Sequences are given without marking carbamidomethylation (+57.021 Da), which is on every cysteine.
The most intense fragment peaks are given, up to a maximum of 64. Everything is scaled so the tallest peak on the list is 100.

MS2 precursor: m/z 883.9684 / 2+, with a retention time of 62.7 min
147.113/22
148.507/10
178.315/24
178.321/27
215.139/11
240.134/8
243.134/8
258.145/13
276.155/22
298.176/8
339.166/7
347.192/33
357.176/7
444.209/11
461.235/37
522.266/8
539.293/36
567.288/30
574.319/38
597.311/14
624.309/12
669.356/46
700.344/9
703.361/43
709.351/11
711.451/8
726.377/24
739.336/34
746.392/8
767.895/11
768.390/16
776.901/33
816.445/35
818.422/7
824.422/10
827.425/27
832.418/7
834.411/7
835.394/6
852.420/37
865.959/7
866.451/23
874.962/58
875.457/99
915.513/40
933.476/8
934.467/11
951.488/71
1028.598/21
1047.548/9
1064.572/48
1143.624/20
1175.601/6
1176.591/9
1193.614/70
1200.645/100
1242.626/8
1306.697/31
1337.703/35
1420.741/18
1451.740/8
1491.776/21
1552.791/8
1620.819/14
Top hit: LTTNHGDIVLELNAEK
Match probability: 50%
Runners-up: LTTNHGDIVIELNAEK, probability 50%
The sequence fits with Ile and with Leu.
Precursor neutral mass: 1765.922 Da
What each peak is (best match): y_1 (147.113); b_2 (215.139); int(LE) (243.134); y_2-H2O (258.145); y_2 (276.155); b_3-H2O (298.176); int(ELN-H2O) (339.166); y_3 (347.192); int(ELN) (357.176); y_4-NH3 (444.209); y_4 (461.235); a_5 (539.293); b_5 (567.288); y_5 (574.319); b_11^2 (597.311); b_6 (624.309); y_12^2 (669.356); y_6 (703.361); y_13^2 (726.377); b_7 (739.336); b_14^2 (746.392); y_14-H2O^2 (767.895); y_14-NH3^2 (768.390); y_14^2 (776.901); y_7 (816.445); y_15-H2O^2 (818.422); a_8 (824.422); y_15^2 (827.425); b_8-H2O (834.411); b_8-NH3 (835.394); b_8 (852.420); prec-H2O^2 (874.962); prec-NH3^2 (875.457); y_8 (915.513); b_9-H2O (933.476); b_9-NH3 (934.467); b_9 (951.488); y_9 (1028.598); b_10-NH3 (1047.548); b_10 (1064.572); y_10 (1143.624); b_11-H2O (1175.601); b_11-NH3 (1176.591); b_11 (1193.614); y_11 (1200.645); b_12 (1306.697); y_12 (1337.703); b_13 (1420.741); y_13 (1451.740); b_14 (1491.776); y_14 (1552.791); b_15 (1620.819)

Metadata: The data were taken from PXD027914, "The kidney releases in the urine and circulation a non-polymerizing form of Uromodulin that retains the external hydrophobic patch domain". Sample details: organism: Homo sapiens; method: Orbitrap Fusion Lumos, trypsin digest, EThcD. Proteins were proteolysed with trypsin. MS/MS fragmentation: HCD.